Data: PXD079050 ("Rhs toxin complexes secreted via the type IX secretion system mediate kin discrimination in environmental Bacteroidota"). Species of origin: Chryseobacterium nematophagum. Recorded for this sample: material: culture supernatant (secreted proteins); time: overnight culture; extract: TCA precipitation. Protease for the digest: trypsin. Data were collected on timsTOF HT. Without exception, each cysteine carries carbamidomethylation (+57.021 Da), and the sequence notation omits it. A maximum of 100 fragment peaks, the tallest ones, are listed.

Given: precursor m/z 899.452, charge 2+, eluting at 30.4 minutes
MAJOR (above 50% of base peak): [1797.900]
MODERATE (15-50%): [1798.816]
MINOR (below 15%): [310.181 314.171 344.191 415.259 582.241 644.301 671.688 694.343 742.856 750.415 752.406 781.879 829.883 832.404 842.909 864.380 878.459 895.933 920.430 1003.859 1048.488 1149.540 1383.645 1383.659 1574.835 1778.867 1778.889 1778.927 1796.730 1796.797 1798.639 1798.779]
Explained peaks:
y8 920.430
y10 1048.488
y11 1149.540
y13 1383.645
y14^2+ 742.856
y16^2+ 842.909
b4 415.259
b7 750.415
b9 878.459
prec 1797.900
Peptide call: ISLTPHTGASTLEAQ[+0.9840]DR
How sure: 0.70
Close rivals: something unlisted, 0.30
Observed mass: 1796.889 Da